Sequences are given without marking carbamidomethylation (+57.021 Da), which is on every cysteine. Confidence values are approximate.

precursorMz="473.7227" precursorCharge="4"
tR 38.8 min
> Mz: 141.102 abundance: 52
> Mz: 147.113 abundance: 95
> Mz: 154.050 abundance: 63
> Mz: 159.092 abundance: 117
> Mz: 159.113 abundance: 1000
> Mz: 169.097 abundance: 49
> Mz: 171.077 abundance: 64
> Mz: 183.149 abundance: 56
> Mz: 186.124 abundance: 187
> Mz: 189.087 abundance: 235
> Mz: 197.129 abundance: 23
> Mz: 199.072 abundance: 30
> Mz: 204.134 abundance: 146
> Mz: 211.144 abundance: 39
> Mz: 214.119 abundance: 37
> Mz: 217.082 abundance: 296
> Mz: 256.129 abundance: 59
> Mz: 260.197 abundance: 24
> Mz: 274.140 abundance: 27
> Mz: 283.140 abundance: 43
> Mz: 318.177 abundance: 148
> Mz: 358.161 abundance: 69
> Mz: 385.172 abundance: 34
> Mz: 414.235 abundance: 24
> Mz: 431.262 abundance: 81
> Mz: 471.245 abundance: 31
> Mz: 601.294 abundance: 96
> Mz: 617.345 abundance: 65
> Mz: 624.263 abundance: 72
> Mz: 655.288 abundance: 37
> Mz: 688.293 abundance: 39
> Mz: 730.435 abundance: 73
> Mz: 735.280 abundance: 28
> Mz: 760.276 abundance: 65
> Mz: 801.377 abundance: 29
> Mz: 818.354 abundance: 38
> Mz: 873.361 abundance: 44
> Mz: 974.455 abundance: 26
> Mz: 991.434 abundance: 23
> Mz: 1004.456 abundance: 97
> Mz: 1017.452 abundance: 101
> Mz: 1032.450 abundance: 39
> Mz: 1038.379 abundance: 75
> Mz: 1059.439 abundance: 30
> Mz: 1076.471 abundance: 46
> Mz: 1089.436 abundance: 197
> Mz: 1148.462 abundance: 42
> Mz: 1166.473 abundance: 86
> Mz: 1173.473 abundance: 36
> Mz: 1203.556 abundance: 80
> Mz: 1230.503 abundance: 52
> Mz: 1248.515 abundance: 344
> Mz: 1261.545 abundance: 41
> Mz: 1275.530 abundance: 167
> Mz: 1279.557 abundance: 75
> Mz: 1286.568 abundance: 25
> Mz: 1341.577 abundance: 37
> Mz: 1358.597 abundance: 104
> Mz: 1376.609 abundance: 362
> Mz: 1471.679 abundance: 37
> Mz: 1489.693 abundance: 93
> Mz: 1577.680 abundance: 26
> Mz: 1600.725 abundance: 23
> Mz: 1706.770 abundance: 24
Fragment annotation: {"y1": 147.11, "Imm-W": 159.09, "a2": 159.11, "b2-H2O": 169.10, "int LP-CO": 183.15, "y2-H2O": 186.12, "int SE-CO": 189.09, "int SE-H2O": 199.07, "y2": 204.13, "int LP": 211.14, "int SE": 217.08, "b3-H2O": 256.13, "b3": 274.14, "y3": 318.18, "b4-H2O": 385.17, "y4-NH3": 414.24, "y4": 431.26, "y5": 617.35, "int PIMHQD(ca)": 760.28, "y9-H2O": 1148.46, "y9": 1166.47, "y10-H2O": 1261.55, "b11": 1275.53, "y10": 1279.56, "y11-H2O": 1358.60, "y11": 1376.61, "y12-H2O": 1471.68, "y12": 1489.69, "y13-H2O": 1600.73}
Peptide: SVSELPIMHQDWLNGK with a calcium ion in place of two protons (+37.947 Da) (unlocalised) - probable, 90%

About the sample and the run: Digestion protease: trypsin. For these measurements the instrument was Q Exactive.